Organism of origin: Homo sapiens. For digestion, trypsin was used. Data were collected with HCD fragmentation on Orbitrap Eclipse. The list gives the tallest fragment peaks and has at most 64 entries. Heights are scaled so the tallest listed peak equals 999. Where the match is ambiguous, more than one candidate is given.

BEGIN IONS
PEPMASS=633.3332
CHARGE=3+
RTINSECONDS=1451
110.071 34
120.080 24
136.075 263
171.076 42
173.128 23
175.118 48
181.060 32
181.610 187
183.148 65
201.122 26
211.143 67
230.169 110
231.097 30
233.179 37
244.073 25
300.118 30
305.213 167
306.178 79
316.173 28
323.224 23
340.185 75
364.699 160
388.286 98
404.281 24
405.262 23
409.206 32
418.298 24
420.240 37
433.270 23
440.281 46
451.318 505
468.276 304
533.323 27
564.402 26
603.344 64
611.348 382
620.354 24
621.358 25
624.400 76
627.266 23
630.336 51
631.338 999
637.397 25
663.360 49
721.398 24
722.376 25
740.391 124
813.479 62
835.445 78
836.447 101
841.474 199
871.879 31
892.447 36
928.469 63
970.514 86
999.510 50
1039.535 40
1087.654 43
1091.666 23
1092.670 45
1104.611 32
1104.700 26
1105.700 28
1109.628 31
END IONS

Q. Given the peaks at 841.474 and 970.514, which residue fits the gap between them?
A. Delta = 129.040; match: glutamate (E) (residue mass 129.043).

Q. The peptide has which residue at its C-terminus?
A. Lysine, symbol K.

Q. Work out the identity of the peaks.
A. 631.338 [b2]; 451.318 [y1]; 611.348 [y2]; 468.276 [b1]; 136.075 [imm. Y]; 841.474 [b4]; 305.213 [whole tag]; 740.391 [y3]; 970.514 [b5]; 306.178 [y2²⁺]; 340.185 [internal-PLE]; 211.143 [internal-PL]; 183.148 [internal-PL-CO]; 603.344 [a2]; 928.469 [y5]; 813.479 [a4]; 440.281 [a1]; 1039.535 [b6-H2O]; 231.097 [internal-TE]; 722.376 [y3-H2O]

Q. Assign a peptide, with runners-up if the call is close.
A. (tmtpro)-YYPLESTEC(cam)K(tmtpro) - 0.99

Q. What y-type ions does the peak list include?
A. y1, y2, y3 and y5.

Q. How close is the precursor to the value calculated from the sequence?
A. Calculated m/z: 633.3336; error: -0.6 ppm.

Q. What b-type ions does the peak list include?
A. b1, b2, b4 and b5.

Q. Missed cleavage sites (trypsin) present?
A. No missed sites.